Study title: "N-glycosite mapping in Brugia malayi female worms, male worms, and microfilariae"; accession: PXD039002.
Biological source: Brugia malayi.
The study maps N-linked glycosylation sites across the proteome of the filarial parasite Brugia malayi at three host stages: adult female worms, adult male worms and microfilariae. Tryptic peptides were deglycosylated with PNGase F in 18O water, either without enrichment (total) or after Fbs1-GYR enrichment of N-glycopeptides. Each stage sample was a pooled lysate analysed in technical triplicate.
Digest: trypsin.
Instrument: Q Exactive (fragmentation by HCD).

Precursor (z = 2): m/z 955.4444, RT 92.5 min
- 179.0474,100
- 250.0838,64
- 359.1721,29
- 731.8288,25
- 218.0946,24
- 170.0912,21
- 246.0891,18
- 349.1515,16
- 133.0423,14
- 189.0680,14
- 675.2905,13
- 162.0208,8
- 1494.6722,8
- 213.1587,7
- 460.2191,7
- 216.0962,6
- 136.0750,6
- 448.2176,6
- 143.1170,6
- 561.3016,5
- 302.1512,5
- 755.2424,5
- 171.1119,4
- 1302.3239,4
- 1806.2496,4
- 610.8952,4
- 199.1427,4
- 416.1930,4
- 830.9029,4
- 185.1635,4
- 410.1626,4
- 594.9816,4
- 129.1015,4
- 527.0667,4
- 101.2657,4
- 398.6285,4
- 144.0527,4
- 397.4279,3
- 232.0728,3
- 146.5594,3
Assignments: y1 = 179.0474, y2 = 250.0838, y3 = 349.1515, y4 = 448.2176, y5 = 561.3016, b2 = 246.0891, b3 = 359.1721, b4 = 460.2191, y2-H2O = 232.0728, a2 = 218.0946, int. AV-CO = 143.1170, int. AV = 171.1119, int. VL-CO = 185.1635, int. VV = 199.1427, int. VL = 213.1587, int. SQ = 216.0962, imm(C(cam)) = 133.0423
Proposed peptides:
  NMITGTSQADC(cam)AVLVVAC(cam) [90%]
Modifications: carbamidomethylation on C11 and carbamidomethylation on C18; Monoisotopic mass: 1908.8744 Da; Mass error: -0.1 ppm; Explained intensity: 67%; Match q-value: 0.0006; Order taken from the database: N1-M2, G5-V13